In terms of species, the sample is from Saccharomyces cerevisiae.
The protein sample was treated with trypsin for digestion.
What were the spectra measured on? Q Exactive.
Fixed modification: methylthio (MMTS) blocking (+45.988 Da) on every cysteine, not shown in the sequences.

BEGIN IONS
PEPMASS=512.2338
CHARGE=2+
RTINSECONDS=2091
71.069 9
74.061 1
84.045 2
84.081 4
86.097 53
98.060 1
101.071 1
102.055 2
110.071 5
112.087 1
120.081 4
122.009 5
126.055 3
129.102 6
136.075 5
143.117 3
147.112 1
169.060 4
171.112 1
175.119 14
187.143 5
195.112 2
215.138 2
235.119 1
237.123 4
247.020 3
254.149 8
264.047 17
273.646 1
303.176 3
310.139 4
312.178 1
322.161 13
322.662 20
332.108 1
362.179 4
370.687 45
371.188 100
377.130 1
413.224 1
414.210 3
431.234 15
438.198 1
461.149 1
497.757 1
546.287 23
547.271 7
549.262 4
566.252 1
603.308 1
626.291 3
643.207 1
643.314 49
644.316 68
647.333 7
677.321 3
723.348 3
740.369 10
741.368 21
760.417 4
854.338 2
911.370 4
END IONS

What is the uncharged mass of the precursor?
The value is 1022.453 Da, the product of (m/z − 1.00728) and 2.

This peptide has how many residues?
It has 8 residues.

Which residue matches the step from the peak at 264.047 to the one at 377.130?
The residue matching the gap of 113.083 is leucine or isoleucine (L/I), residue mass 113.084.

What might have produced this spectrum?
CNLTPHHR
ID confidence: high
Competing matches: -

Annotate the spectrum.
Imm-T 74.061; Imm-L/I 86.097; Imm-H 110.071; Imm-R-NH3 112.087; a1 122.009; y1 175.119; b2-NH3 247.020; b2 264.047; y4²⁺ 273.646; y2 312.178; b3 377.130; b4-NH3 461.149; y4 546.287; y5 647.333; y6 760.417

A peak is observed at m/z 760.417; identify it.
Assignment for m/z 760.417: y6, i.e. the last 6 residues (LTPHHR), charge 1+.

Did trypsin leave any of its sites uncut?
It has none.

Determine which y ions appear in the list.
y1, y2, y4, y5 and y6.